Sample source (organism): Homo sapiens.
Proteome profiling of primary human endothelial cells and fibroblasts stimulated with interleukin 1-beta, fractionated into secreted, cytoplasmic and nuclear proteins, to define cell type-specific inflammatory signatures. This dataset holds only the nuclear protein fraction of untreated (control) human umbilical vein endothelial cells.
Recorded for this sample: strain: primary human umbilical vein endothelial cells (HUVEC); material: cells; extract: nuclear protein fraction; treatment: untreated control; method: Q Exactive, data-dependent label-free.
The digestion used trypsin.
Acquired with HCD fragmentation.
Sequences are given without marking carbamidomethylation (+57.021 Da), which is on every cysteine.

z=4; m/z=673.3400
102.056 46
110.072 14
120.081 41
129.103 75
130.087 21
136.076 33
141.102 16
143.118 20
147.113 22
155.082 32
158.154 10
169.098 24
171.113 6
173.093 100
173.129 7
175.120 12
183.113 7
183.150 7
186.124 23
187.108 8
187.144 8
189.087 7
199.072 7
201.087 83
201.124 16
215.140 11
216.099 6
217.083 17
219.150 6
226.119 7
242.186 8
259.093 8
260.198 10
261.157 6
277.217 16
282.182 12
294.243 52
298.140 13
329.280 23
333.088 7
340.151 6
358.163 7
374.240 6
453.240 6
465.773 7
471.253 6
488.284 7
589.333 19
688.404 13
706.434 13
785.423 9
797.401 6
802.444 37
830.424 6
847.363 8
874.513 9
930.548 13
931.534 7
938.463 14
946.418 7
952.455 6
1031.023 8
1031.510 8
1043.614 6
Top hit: [+42.0106]-AELAESKCSELEEELKNVTNNLK
ID confidence: 0.85
Modifications: acetylation on the N-terminus
Theoretical neutral mass: 2689.3116 Da
Precursor mass error: +7.1 ppm
Intensity explained: 28%
Cleavages seen: 9 of 22
Taxon: Homo sapiens
Order not fixed by the main ion series: A1-E14
Fragment ions:
102.056 46 <imm E>
110.072 14 <?>
120.081 41 <?>
129.103 75 <y1-H2O>
130.087 21 <y1-NH3>
136.076 33 <?>
141.102 16 <?>
143.118 20 <?>
147.113 22 <y1>
155.082 32 <?>
158.154 10 <?>
169.098 24 <?>
171.113 6 <?>
173.093 100 <?>
173.129 7 <?>
175.120 12 <?>
183.113 7 <?>
183.150 7 <?>
186.124 23 <?>
187.108 8 <?>
187.144 8 <?>
189.087 7 <?>
199.072 7 <?>
201.087 83 <?>
201.124 16 <?>
215.140 11 <?>
216.099 6 <?>
217.083 17 <?>
219.150 6 <?>
226.119 7 <?>
242.186 8 <y2-H2O>
259.093 8 <?>
260.198 10 <y2>
261.157 6 <?>
277.217 16 <?>
282.182 12 <?>
294.243 52 <?>
298.140 13 <?>
329.280 23 <?>
333.088 7 <?>
340.151 6 <?>
358.163 7 <?>
374.240 6 <y3>
453.240 6 <?>
465.773 7 <y8²⁺>
471.253 6 <y4-NH3>
488.284 7 <y4>
589.333 19 <y5>
688.404 13 <y6>
706.434 13 <?>
785.423 9 <y7-NH3>
797.401 6 <?>
802.444 37 <y7>
830.424 6 <?>
847.363 8 <?>
874.513 9 <?>
930.548 13 <y8>
931.534 7 <?>
938.463 14 <?>
946.418 7 <?>
952.455 6 <?>
1031.023 8 <?>
1031.510 8 <?>
1043.614 6 <y9>